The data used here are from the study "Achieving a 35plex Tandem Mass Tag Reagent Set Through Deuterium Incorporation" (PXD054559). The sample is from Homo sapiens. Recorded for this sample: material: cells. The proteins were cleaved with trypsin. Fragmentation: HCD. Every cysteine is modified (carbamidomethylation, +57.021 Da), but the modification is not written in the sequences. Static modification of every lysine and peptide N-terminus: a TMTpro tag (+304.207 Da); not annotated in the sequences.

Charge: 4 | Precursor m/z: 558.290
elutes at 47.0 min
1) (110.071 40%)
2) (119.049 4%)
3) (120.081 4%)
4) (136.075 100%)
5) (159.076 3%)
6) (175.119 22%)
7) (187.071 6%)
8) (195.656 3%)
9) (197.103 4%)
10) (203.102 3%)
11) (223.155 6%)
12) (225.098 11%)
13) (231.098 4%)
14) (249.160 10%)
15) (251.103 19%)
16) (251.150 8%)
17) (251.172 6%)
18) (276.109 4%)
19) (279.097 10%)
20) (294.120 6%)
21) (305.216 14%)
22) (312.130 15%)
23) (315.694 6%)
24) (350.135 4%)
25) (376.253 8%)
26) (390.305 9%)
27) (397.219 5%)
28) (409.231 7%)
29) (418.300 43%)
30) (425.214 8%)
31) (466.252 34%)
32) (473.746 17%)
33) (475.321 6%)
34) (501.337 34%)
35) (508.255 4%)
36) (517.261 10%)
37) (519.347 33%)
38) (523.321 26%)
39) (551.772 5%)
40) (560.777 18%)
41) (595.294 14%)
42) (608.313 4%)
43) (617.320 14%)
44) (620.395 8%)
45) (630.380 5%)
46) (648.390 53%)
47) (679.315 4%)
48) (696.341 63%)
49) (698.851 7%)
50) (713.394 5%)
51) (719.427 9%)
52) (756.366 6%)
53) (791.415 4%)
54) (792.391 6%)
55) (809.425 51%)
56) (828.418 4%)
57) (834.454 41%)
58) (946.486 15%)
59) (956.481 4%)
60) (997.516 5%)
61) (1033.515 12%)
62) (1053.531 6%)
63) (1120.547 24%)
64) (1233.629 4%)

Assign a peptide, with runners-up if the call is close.
LTEADYLSSHLTEGPHR
Conf.: 0.99

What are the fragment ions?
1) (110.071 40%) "Imm-H"
2) (119.049 4%) "?"
3) (120.081 4%) "?"
4) (136.075 100%) "Imm-Y"
5) (159.076 3%) "int(AD-CO)"
6) (175.119 22%) "y1"
7) (187.071 6%) "int(AD)"
8) (195.656 3%) "?"
9) (197.103 4%) "int(SH-CO)"
10) (203.102 3%) "int(TE-CO)"
11) (223.155 6%) "int(HL-CO)"
12) (225.098 11%) "int(SH)"
13) (231.098 4%) "int(TE)"
14) (249.160 10%) "?"
15) (251.103 19%) "int(DY-CO)"
16) (251.150 8%) "int(HL)"
17) (251.172 6%) "?"
18) (276.109 4%) "?"
19) (279.097 10%) "int(DY)"
20) (294.120 6%) "int(SSH-H2O)"
21) (305.216 14%) "tag ion"
22) (312.130 15%) "int(SSH)"
23) (315.694 6%) "?"
24) (350.135 4%) "int(ADY)"
25) (376.253 8%) "?"
26) (390.305 9%) "a1"
27) (397.219 5%) "?"
28) (409.231 7%) "y3"
29) (418.300 43%) "b1"
30) (425.214 8%) "int(LSSH)"
31) (466.252 34%) "y4"
32) (473.746 17%) "y8(2+)"
33) (475.321 6%) "?"
34) (501.337 34%) "b2-H2O"
35) (508.255 4%) "y9-H2O(2+)"
36) (517.261 10%) "y9(2+)"
37) (519.347 33%) "b2"
38) (523.321 26%) "?"
39) (551.772 5%) "y10-H2O(2+)"
40) (560.777 18%) "y10(2+)"
41) (595.294 14%) "y5"
42) (608.313 4%) "y11-H2O(2+)"
43) (617.320 14%) "y11(2+)"
44) (620.395 8%) "a3"
45) (630.380 5%) "b3-H2O"
46) (648.390 53%) "b3"
47) (679.315 4%) "y6-NH3"
48) (696.341 63%) "y6"
49) (698.851 7%) "y12(2+)"
50) (713.394 5%) "?"
51) (719.427 9%) "b4"
52) (756.366 6%) "y13(2+)"
53) (791.415 4%) "y7-H2O"
54) (792.391 6%) "?"
55) (809.425 51%) "y7"
56) (828.418 4%) "?"
57) (834.454 41%) "b5"
58) (946.486 15%) "y8"
59) (956.481 4%) "?"
60) (997.516 5%) "b6"
61) (1033.515 12%) "y9"
62) (1053.531 6%) "?"
63) (1120.547 24%) "y10"
64) (1233.629 4%) "y11"

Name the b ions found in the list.
b1, b2, b3, b4, b5 and b6.